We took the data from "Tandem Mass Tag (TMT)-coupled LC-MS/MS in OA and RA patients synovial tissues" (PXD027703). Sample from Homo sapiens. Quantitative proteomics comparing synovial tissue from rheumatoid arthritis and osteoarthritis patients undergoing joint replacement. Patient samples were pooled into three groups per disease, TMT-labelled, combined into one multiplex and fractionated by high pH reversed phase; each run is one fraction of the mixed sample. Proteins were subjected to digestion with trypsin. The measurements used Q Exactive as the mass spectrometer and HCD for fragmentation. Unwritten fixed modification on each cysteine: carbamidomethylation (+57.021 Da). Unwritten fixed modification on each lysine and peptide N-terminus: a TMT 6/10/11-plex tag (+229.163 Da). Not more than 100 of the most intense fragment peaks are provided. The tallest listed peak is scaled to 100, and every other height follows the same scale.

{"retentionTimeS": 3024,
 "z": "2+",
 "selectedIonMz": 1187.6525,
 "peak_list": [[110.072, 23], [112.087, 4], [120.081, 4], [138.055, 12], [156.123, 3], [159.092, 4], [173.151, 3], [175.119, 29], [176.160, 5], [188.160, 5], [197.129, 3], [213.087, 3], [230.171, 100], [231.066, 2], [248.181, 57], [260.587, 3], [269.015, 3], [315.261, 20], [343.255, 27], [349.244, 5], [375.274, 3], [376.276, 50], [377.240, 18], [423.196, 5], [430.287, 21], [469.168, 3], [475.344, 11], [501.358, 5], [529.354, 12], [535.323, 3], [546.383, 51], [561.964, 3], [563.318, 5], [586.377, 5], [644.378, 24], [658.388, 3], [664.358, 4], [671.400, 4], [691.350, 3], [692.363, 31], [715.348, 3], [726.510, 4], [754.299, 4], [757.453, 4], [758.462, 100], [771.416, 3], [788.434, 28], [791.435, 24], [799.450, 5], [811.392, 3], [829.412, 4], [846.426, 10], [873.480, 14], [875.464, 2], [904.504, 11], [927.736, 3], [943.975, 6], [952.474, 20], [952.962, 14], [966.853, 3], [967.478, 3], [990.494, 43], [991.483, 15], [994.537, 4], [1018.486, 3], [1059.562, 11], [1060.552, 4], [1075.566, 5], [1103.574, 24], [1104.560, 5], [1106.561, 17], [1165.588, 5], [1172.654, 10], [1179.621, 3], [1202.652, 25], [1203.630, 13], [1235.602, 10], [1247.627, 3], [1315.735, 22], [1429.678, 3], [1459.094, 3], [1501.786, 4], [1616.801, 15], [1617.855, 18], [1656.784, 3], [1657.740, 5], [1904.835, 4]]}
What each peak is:
imm(W): 159.092
internal DP: 213.087
tag ion: 230.171
a1: 315.261
b1: 343.255
y1: 376.276
b2: 430.287
y2: 475.344
a3: 501.358
b3: 529.354
y3: 546.383
b4: 586.377
y4-NH3: 644.378
y5: 758.462
b6: 788.434
y6: 873.480
b7: 875.464
b8: 990.494
y7: 1059.562
b9: 1103.574
y8: 1172.654
b10: 1202.652
b11: 1315.735
Candidate peptides:
1. ISVGSDSDLVIWDPDAVK (99%)
Mods: only the fixed ones
Monoisotopic mass: 2373.2833 Da
Bonds covered: 15 of 17
Protein's organism: Homo sapiens
Measured neutral mass: 2373.290 Da